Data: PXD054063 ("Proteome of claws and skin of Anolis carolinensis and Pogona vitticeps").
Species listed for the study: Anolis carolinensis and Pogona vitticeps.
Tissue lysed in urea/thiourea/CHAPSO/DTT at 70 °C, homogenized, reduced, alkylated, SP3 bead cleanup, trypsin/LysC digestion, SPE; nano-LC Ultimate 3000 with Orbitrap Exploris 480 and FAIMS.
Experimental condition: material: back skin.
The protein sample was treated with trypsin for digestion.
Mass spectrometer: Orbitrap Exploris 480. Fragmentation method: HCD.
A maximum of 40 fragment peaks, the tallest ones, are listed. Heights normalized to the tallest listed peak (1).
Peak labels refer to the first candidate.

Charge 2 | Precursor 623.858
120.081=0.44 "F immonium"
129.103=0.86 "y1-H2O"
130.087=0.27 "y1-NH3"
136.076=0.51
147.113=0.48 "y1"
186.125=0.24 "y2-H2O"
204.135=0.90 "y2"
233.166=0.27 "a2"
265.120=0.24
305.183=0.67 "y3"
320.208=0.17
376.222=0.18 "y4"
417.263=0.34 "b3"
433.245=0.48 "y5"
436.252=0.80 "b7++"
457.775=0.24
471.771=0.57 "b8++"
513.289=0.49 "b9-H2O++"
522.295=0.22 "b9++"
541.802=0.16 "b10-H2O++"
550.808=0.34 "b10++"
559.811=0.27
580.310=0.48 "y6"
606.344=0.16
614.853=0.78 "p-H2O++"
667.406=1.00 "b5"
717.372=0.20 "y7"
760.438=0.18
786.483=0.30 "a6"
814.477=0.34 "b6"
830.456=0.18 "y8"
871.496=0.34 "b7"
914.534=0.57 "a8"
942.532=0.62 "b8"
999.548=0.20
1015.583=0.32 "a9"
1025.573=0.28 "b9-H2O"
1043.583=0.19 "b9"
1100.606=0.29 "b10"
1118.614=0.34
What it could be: {"FIRIHFGATGK": "very high, 99%"}
Formula: C59H91N17O13
Calculated monoisotopic mass: 1245.6982 Da
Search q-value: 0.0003
Observed mass: 1245.701 Da
Stretches of unproven order: F1-R3